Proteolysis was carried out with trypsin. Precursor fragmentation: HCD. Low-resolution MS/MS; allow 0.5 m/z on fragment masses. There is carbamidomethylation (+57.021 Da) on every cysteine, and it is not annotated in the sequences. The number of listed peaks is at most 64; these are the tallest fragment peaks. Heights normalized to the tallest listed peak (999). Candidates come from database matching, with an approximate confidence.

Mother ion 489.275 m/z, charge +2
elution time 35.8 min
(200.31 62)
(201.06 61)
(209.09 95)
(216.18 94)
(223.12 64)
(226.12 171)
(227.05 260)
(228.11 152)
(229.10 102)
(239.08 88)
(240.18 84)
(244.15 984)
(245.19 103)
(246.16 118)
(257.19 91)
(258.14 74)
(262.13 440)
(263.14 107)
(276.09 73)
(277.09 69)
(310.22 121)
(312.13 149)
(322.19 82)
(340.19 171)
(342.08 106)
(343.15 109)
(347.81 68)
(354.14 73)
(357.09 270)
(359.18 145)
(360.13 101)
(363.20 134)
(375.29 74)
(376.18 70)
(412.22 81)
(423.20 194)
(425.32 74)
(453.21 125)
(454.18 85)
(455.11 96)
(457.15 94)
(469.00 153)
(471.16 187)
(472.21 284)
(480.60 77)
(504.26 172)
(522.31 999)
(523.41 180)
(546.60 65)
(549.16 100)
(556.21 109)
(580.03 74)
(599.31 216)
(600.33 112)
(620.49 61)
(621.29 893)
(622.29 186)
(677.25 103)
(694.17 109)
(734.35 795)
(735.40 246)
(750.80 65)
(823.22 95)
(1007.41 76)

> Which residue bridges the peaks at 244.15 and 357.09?
The observed gap, 112.94, agrees with the residue mass of leucine or isoleucine (L/I), 113.08.

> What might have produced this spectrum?
DQLVYLAR, firm

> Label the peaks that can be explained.
y4 = 522.31; b2 = 244.15; y5 = 621.29; y6 = 734.35; y4^2 = 262.13; b3 = 357.09; b2-17 = 227.05; y6 iso1 = 735.40; y5 iso1 = 622.29; y4 iso1 = 523.41; b3-17 = 340.19; b2-18 = 226.12; y3 = 359.18; y2 = 246.16; y3-17 = 342.08; a2 = 216.18

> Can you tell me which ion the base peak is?
The ion y4 accounts for m/z 522.31: the last 4 residues (YLAR), charge 1+.